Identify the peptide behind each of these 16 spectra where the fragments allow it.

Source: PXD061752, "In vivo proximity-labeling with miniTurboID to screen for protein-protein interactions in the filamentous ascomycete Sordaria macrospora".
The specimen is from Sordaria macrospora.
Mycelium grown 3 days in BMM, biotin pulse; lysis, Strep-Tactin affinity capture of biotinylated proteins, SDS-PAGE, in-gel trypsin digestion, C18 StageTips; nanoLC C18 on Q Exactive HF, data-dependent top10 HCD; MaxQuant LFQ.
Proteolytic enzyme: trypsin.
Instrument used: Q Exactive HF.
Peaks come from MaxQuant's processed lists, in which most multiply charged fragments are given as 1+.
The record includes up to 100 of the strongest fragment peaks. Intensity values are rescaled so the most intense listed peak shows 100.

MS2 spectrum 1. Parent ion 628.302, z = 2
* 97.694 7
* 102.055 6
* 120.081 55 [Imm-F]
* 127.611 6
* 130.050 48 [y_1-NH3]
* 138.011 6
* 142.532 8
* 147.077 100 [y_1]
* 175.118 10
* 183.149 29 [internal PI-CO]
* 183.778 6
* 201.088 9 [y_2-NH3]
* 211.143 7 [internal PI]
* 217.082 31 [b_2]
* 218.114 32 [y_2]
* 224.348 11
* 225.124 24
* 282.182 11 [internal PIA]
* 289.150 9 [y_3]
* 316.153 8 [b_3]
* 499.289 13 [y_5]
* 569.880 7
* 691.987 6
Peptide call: TDVFFM(+15.99)PIAAQ
Estimated probability: 0.99
Modified residues: oxidation on M6; Calculated monoisotopic mass: 1254.5955 Da; Intensity explained: 79%; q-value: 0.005; From protein: Elongation factor 1-alpha (SMACR_03426, A0A8S8ZCE2); Residues: 481-491; Residues whose order the peaks leave open: T1-D2, F4-M6, P7-I8

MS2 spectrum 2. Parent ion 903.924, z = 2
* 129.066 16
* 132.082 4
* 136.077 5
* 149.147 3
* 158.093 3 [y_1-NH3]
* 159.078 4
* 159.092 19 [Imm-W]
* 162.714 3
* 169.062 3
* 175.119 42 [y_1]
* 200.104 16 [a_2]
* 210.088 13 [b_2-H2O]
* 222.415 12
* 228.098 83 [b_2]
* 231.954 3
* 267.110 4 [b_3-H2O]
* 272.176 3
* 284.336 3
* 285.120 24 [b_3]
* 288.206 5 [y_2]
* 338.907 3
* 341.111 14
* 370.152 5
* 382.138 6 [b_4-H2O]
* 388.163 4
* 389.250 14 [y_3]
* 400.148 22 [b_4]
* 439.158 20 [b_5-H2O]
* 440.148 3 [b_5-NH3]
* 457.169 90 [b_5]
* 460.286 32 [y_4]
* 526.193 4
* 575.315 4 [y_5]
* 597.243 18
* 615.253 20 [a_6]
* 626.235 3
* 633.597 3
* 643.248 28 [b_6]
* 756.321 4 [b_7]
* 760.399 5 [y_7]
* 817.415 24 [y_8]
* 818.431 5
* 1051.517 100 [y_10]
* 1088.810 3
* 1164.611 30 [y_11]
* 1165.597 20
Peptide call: (+27.99)-AQGDGWIFSGGQDATIR
Estimated probability: 0.90
Modified residues: formylation on the N-terminus; Calculated monoisotopic mass: 1805.8333 Da; Intensity explained: 81%; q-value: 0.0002; From protein: PRO11 (pro11, A0A8S8ZGG8); Residues: 509-525; Residues whose order the peaks leave open: A1-Q2, F8-S9, G11-Q12

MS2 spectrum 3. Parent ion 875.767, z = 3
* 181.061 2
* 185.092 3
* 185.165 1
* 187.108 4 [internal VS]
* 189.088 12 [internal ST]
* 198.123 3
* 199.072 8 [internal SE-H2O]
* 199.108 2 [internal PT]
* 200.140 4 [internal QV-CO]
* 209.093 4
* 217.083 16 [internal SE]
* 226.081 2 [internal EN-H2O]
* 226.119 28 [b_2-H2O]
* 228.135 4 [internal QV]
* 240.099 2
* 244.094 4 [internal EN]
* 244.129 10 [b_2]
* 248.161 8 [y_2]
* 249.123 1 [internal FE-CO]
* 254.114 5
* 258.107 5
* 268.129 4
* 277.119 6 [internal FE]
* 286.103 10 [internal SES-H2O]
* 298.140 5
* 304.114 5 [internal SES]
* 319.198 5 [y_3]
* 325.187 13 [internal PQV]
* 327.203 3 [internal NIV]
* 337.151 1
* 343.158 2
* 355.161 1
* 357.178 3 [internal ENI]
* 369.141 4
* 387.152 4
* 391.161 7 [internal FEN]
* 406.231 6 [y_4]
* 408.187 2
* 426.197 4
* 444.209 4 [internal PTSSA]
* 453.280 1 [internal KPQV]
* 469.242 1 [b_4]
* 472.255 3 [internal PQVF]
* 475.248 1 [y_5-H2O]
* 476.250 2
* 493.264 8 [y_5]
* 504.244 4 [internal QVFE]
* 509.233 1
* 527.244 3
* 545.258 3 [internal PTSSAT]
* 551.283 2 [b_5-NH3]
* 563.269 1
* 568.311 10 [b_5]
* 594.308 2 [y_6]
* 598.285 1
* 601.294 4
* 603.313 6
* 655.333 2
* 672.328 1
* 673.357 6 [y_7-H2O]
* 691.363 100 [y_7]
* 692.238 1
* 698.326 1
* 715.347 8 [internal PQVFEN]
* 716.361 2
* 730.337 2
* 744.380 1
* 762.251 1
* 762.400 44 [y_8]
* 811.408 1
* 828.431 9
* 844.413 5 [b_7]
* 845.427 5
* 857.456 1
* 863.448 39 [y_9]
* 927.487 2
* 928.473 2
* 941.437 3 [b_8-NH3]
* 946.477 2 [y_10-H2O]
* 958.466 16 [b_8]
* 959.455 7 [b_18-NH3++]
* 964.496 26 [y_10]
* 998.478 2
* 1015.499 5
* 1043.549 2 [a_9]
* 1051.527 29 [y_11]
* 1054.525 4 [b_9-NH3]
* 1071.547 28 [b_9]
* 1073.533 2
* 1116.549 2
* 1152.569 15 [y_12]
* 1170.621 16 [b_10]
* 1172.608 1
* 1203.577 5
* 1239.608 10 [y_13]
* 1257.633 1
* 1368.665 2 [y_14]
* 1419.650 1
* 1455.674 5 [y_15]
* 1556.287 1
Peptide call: DKPQVFENIVSESTSTTAPTSSATK
Estimated probability: 0.99
Modified residues: none; Calculated monoisotopic mass: 2624.2817 Da; Intensity explained: 82%; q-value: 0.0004; From protein: Uncharacterized protein (SMACR_01282, A0A8S8ZXI4); Residues: 589-613; Residues whose order the peaks leave open: D1-K2, P3-Q4, F6-E7, T24-K25

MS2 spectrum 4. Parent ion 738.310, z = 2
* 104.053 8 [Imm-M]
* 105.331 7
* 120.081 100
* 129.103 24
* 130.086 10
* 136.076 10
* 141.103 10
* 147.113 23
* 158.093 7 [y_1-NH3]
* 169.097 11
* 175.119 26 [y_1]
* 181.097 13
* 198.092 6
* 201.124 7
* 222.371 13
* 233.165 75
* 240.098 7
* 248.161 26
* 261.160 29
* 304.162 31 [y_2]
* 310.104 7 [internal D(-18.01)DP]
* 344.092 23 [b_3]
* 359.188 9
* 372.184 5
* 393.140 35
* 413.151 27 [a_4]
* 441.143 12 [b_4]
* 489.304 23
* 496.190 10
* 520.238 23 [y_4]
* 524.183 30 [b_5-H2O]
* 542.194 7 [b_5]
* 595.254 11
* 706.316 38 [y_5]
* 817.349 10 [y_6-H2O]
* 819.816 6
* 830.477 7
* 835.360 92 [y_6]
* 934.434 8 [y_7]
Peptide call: MD(-18.01)DPTVEWSEER
Estimated probability: 0.45
Competing matches: MDD(-18.01)PTVEWSEER [0.45]
From protein: Elongation factor 1-alpha (SMACR_03426, A0A8S8ZCE2); Residues: 449-460

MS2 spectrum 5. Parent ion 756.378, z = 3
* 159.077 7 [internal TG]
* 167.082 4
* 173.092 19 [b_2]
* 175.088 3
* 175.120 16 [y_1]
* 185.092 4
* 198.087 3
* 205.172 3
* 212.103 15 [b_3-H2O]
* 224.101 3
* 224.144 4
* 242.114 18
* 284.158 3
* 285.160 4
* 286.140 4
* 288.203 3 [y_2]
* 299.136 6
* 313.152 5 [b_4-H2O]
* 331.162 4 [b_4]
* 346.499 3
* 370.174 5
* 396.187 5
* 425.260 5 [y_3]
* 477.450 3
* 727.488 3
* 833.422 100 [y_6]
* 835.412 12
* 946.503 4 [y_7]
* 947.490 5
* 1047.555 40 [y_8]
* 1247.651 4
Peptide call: ATGTTGTGSASQTVTIPC(+71.04)HHIR
Estimated probability: 0.40

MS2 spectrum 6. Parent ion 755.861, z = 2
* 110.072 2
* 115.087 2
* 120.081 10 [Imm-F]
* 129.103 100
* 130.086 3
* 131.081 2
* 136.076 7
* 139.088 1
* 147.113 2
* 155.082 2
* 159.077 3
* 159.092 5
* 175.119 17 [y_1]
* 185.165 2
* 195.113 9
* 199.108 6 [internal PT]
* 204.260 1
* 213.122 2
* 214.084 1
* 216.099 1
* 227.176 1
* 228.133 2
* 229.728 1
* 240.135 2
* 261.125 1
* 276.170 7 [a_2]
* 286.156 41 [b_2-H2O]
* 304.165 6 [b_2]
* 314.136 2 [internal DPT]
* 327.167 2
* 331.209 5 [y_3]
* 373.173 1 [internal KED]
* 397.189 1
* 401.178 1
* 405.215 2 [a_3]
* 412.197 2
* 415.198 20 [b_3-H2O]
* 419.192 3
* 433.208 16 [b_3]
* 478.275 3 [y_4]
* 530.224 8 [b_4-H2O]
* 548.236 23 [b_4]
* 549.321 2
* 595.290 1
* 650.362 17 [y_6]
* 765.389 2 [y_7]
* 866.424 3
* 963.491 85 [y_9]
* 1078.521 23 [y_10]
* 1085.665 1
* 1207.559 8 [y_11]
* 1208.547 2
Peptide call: (+27.99)-FKEDPTDTAFGVR
Estimated probability: 0.90
Modified residues: formylation on the N-terminus; Calculated monoisotopic mass: 1509.7100 Da; Intensity explained: 64%; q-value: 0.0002; From protein: Reverse transcriptase domain-containing protein (SMACR_06591, A0A8S8ZYK5); Residues: 472-484; Residues whose order the peaks leave open: F1-K2, P5-T6, T8-A9, G11-V12

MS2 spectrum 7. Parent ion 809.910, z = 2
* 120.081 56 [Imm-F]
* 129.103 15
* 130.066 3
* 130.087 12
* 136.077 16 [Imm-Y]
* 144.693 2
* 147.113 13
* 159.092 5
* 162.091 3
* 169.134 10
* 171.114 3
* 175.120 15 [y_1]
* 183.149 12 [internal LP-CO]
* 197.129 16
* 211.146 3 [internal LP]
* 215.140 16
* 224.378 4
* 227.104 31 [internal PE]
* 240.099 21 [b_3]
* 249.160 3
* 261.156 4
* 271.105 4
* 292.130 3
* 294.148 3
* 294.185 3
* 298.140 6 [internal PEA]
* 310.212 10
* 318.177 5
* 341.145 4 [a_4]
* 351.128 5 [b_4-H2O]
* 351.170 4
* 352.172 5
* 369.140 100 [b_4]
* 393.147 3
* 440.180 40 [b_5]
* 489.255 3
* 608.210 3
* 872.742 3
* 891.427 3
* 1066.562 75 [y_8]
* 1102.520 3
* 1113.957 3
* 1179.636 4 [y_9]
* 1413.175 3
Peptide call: (+27.99)-GGPEALPIYEELFR
Estimated probability: 0.40

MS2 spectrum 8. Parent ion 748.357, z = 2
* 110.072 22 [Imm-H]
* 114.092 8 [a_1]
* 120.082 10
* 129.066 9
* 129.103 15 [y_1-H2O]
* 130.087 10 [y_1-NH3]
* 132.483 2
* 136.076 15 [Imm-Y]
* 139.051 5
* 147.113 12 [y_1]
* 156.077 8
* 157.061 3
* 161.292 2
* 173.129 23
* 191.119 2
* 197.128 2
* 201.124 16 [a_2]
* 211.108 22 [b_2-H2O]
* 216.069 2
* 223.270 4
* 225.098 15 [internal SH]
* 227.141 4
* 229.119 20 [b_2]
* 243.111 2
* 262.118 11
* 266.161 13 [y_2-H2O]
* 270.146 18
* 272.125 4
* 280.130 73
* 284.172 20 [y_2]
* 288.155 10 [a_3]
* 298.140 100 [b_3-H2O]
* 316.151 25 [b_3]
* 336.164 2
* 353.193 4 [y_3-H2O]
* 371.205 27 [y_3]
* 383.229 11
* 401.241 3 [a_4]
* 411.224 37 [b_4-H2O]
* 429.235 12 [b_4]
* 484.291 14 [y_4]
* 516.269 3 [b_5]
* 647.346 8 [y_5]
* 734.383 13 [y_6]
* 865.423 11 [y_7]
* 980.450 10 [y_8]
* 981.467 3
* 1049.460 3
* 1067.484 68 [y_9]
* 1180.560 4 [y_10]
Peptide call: (+27.99)-ISSISDMSYLSHK
Estimated probability: 0.85
Modified residues: formylation on the N-terminus; Calculated monoisotopic mass: 1494.7024 Da; Intensity explained: 72%; From protein: Biotin carboxylase (SMACR_09567, A0A8S8ZG96); Residues: 1162-1174; Residues whose order the peaks leave open: I1-S2

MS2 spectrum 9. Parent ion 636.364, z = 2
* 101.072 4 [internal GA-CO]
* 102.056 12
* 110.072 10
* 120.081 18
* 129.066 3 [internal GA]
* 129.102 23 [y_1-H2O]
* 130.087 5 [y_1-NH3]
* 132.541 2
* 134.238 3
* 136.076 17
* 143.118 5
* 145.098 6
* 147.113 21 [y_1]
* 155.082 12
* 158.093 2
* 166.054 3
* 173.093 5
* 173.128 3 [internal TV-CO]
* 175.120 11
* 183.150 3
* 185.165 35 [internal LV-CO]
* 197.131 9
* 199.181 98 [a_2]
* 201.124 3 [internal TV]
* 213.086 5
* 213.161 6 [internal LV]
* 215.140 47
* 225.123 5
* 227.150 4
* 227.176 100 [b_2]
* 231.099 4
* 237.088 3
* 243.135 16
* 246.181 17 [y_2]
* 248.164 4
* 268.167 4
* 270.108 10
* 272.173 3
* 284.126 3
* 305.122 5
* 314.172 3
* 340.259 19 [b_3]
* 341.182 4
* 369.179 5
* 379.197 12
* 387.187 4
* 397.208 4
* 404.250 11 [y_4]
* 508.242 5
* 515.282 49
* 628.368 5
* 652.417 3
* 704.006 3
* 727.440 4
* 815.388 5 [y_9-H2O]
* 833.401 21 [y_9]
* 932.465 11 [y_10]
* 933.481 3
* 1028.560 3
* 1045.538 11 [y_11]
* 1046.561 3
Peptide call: ILLVS(+27.99)GAADGTVK
Estimated probability: 0.80

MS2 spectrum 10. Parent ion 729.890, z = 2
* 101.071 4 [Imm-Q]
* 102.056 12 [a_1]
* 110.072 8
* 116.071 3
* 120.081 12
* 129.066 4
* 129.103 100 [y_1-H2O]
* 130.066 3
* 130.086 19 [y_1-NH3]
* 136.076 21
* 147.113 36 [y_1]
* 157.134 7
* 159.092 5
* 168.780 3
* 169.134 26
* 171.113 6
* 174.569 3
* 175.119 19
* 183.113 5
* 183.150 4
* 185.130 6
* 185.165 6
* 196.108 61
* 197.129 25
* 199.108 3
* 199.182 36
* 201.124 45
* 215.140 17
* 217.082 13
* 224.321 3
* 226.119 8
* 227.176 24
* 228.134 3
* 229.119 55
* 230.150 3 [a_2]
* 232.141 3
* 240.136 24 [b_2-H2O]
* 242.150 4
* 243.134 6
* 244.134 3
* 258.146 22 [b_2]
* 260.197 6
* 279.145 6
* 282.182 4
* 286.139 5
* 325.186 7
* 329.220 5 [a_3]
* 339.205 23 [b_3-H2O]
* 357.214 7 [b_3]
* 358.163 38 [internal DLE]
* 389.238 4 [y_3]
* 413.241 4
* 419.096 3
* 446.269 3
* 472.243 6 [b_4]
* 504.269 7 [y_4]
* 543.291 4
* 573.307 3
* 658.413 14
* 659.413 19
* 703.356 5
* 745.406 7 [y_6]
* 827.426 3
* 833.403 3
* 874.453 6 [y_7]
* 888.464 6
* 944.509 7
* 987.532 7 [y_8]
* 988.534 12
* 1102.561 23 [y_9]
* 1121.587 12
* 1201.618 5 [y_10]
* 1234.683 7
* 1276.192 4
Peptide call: (+27.99)-TKVDLELQDLEK
Estimated probability: 0.65
Competing matches: T(+27.99)KVDLELQDLEK [0.15]; TK(+27.99)VDLELQDLEK [0.05]
From protein: ATP synthase subunit d, mitochondrial (SMACR_01321, A0A8S8ZZT6); Residues: 108-119

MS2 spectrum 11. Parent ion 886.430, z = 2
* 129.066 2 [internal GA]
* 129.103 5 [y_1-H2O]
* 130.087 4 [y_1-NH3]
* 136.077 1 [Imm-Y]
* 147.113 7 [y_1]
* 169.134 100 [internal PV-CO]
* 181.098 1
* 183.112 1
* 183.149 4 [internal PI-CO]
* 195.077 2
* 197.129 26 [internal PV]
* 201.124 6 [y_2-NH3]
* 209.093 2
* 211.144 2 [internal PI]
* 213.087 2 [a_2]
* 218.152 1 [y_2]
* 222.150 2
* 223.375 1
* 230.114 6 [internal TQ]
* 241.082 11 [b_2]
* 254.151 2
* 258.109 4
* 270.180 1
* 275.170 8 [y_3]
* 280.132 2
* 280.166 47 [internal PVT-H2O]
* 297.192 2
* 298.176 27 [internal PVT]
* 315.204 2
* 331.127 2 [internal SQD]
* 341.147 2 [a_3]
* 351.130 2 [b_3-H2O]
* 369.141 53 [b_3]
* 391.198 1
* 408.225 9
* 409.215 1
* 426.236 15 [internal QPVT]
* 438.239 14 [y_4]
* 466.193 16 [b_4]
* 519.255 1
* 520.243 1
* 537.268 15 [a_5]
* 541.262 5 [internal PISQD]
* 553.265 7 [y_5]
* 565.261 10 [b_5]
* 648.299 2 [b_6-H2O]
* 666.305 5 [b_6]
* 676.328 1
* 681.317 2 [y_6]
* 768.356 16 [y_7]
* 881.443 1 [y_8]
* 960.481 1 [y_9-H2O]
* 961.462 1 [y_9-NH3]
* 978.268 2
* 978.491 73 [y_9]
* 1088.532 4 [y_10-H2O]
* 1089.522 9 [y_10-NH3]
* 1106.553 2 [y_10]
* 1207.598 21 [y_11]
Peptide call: EE(-18.01)QPVTQPISQDYGAK
Estimated probability: 0.45
Competing matches: E(-18.01)EQPVTQPISQDYGAK [0.45]
From protein: 40S ribosomal protein S3 (SMACR_01921, A0A8S8ZF38); Residues: 218-233

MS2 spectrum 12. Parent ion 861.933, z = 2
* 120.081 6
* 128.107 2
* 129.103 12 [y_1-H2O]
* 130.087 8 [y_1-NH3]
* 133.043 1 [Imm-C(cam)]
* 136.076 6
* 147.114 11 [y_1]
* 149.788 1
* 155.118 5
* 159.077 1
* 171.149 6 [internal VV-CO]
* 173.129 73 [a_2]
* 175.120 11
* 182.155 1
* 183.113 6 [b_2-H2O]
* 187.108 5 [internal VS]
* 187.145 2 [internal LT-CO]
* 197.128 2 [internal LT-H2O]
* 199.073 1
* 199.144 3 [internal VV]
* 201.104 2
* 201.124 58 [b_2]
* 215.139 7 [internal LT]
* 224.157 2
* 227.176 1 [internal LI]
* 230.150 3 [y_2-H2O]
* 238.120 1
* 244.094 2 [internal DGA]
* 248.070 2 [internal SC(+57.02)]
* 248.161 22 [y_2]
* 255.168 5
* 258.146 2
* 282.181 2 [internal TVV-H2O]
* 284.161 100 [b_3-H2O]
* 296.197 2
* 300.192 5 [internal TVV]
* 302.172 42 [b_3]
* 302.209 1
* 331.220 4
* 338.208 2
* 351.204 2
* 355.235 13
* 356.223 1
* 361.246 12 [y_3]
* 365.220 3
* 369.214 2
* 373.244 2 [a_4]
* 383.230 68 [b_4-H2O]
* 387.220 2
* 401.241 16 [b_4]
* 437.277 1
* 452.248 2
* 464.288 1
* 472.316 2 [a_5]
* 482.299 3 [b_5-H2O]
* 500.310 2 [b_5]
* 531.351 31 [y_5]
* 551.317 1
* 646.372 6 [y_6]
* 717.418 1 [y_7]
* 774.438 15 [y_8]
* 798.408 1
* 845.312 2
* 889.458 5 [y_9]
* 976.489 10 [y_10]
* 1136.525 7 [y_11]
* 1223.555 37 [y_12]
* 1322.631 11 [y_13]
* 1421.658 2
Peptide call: SLTVVSC(+57.02)SDGAN(+0.98)GLITK
Estimated probability: 0.99
Modified residues: carbamidomethylation on C7 and deamidation on N12; Calculated monoisotopic mass: 1721.8506 Da; Intensity explained: 87%; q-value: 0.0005; From protein: Epl1 protein (SMACR_08232, A0A8S8ZGS8); Residues: 33-49; Residues whose order the peaks leave open: S1-L2, G13-L14

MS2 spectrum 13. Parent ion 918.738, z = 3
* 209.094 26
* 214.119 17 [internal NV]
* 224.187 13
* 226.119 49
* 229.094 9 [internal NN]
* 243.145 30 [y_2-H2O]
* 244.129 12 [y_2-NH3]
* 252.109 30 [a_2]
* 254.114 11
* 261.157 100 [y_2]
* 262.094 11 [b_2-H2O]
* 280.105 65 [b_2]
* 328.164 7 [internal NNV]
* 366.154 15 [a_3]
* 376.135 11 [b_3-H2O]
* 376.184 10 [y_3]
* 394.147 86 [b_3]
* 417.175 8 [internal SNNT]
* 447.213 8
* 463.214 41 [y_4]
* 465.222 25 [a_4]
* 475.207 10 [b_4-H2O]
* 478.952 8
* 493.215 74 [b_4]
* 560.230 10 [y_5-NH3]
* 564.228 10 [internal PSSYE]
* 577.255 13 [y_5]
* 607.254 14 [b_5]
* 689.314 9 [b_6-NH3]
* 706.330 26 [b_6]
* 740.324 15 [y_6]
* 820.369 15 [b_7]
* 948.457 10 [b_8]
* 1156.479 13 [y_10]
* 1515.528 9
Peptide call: (+27.99)-HNNVNVNKPSSYESSNNTYNSDNK
Estimated probability: 0.90
Modified residues: formylation on the N-terminus; Calculated monoisotopic mass: 2753.1913 Da; Intensity explained: 85%; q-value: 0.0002; From protein: Uncharacterized protein (SMACR_00823, A0A8S9A2A6); Residues: 171-194; Residues whose order the peaks leave open: H1-N2, P9-S14, S15-T18, N23-K24

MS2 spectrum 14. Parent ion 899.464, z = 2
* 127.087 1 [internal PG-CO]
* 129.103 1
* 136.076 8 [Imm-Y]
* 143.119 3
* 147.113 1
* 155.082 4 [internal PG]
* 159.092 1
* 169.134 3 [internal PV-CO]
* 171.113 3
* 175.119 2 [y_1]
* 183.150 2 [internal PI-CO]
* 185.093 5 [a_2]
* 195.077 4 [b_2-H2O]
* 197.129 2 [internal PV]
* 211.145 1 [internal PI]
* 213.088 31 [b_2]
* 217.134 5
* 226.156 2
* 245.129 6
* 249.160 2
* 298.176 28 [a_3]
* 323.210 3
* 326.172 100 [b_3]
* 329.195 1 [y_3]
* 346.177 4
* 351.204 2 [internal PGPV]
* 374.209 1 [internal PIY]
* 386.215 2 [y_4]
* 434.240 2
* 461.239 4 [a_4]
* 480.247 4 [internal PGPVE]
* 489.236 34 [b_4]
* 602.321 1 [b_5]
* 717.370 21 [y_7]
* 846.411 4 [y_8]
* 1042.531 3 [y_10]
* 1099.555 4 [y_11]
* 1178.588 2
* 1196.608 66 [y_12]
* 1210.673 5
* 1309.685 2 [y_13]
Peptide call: (+27.99)-SPIYIPGPVEPSFGPGR
Estimated probability: 0.85
Modified residues: formylation on the N-terminus; Calculated monoisotopic mass: 1796.9097 Da; Intensity explained: 89%; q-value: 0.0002; From protein: Formamidase (SMACR_03522, A0A8S9A2L7); Residues: 295-311; Residues whose order the peaks leave open: S1-P2, P8-V9, P11-F13, P15-G16

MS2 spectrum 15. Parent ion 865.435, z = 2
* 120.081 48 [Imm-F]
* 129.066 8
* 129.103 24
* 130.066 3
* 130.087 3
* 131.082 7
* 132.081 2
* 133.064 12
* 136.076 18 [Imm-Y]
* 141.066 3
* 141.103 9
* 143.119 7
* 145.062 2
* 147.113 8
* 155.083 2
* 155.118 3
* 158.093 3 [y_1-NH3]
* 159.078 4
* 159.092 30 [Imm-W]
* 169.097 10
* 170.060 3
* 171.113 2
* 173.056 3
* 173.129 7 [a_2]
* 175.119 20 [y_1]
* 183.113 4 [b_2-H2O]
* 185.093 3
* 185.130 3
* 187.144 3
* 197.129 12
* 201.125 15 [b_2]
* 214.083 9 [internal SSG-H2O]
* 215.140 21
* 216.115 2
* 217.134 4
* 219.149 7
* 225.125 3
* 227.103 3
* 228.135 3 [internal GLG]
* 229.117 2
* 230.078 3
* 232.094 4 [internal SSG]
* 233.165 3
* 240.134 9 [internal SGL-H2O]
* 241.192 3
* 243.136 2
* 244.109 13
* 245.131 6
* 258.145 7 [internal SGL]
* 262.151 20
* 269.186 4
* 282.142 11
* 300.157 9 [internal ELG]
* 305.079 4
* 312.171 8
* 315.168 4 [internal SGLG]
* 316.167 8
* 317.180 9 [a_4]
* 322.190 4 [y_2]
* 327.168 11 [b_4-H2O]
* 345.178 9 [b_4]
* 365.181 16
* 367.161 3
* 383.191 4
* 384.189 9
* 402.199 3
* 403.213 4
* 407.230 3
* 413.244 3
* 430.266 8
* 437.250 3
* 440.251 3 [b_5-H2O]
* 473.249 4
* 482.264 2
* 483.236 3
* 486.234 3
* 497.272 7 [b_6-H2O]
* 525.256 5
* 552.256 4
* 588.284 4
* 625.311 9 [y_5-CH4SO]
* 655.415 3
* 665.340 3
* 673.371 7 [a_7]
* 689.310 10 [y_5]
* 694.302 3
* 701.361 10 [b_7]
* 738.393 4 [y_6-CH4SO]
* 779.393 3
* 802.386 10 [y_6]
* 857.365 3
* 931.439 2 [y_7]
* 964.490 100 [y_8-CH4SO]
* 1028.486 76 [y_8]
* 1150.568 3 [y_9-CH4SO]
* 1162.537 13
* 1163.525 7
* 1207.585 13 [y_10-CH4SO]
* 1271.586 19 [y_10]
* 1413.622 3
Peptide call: LSSGLGWPELGYM(+15.99)FR picked at isotope +1
Estimated probability: 0.85
Modified residues: oxidation on M13; Calculated monoisotopic mass: 1727.8341 Da; Intensity explained: 56%; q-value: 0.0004; From protein: N-acetyltransferase domain-containing protein (SMACR_04641, A0A8S8ZBM8); Residues: 114-128; Residues whose order the peaks leave open: L1-S2, S3-G4, G6-W7, G11-M13

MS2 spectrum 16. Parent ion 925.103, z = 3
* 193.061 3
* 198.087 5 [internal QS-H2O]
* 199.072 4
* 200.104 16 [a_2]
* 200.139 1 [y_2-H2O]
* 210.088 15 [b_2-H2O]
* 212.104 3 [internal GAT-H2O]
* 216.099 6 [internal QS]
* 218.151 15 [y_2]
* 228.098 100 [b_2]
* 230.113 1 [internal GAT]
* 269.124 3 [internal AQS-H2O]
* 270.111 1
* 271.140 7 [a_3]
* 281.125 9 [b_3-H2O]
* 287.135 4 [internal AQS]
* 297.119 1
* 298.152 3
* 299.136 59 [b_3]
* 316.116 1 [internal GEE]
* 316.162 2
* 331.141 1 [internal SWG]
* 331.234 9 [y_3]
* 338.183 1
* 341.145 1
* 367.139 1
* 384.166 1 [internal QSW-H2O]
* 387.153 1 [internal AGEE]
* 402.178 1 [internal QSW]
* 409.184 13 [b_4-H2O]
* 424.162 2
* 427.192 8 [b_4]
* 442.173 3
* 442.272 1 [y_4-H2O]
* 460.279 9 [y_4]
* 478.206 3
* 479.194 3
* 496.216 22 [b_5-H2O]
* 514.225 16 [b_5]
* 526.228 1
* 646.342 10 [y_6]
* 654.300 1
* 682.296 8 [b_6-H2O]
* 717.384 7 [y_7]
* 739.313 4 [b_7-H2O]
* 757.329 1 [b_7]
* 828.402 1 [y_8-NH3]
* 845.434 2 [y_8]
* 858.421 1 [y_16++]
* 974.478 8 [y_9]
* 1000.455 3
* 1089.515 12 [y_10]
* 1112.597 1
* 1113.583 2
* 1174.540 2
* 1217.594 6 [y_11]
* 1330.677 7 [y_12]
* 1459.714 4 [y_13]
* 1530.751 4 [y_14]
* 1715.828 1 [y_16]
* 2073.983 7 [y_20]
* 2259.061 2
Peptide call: (+27.99)-QAAQSWGATEGQAELKDEQAGEEIAK
Estimated probability: 0.90
Modified residues: formylation on the N-terminus; Calculated monoisotopic mass: 2772.2838 Da; Intensity explained: 90%; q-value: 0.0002; From protein: Hyaluronan/mRNA-binding protein domain-containing protein (SMACR_05296, A0A8S8ZNC7); Residues: 126-151; Residues whose order the peaks leave open: Q1-A2, A8-E10, G11-Q12, G21-E22, A25-K26